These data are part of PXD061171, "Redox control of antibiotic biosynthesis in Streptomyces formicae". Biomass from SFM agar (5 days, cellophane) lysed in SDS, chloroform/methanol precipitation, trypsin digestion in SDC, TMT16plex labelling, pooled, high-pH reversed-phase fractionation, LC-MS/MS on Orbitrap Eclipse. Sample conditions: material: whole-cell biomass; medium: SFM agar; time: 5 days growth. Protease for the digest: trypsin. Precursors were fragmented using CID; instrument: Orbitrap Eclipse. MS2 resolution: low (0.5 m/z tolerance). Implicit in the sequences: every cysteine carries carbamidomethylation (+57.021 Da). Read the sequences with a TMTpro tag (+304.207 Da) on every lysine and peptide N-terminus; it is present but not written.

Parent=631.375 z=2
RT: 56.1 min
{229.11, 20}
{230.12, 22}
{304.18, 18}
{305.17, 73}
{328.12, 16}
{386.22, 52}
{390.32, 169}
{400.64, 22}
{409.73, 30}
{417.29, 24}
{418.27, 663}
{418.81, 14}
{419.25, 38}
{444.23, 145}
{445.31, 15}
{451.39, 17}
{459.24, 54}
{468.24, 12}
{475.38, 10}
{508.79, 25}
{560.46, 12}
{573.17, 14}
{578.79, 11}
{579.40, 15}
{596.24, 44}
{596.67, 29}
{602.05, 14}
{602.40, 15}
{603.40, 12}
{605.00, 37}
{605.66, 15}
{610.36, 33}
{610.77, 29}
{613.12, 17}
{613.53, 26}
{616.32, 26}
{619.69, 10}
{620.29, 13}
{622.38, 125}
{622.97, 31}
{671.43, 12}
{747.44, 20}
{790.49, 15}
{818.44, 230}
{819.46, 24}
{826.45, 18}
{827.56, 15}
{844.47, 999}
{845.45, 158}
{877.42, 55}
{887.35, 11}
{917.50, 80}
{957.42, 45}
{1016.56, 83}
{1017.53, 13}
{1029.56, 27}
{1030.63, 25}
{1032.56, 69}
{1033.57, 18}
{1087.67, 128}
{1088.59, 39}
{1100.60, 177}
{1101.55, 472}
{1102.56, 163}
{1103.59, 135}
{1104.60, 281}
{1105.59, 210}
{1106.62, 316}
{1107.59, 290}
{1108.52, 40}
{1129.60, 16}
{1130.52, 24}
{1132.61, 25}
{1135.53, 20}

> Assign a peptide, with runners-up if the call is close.
LPSSEVVAR
ID confidence: 99%

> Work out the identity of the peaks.
y4: 444.23
y8: 844.47
b1 +L: 418.27
b5: 818.44
b6 +V: 917.50
b7 +V: 1016.56
b8 +A: 1087.67
a1: 390.32
parent-H2O^2+: 622.38
y4 M+1: 445.31
b5 M+1: 819.46
y8 M+1: 845.45
b7 M+1: 1017.53
b8 M+1: 1088.59

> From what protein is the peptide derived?
Putative transcriptional regulator of N-Acetylglucosamine utilization, GntR family (KY5_0695c, A0A291Q2G1), residues 99 to 107.

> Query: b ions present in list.
b1, b5, b6, b7 and b8.

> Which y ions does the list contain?
y4 and y8.

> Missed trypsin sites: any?
There are none.